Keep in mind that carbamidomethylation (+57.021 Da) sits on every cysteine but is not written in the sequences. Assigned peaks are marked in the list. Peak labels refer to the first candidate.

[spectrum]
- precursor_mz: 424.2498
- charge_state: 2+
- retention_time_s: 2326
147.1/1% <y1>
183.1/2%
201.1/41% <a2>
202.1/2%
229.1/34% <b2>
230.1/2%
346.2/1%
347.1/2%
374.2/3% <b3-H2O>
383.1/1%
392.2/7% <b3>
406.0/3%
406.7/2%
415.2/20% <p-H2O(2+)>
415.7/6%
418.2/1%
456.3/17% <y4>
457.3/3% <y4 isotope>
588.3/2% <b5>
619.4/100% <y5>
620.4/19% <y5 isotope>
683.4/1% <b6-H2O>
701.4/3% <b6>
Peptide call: DLYPVIK
Certainty: 0.95
Modifications: none; Matched intensity: 92%; Backbone bonds with an ion: 4 of 6; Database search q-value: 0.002; Source protein: Aldehyde dehydrogenase, dimeric NADP-preferring (Aldh3a1, P47739); Protein's organism: Mus musculus; Order not fixed by the main ion series: D1-L2, P4-V5

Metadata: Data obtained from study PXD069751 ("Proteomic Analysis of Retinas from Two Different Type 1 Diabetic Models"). Species of origin: Mus musculus. Sample details: material: retina. The digest was prepared with trypsin. Note that the data were acquired on Orbitrap Eclipse with CID fragmentation. Fragment masses are of low resolution, good to about 0.5 m/z.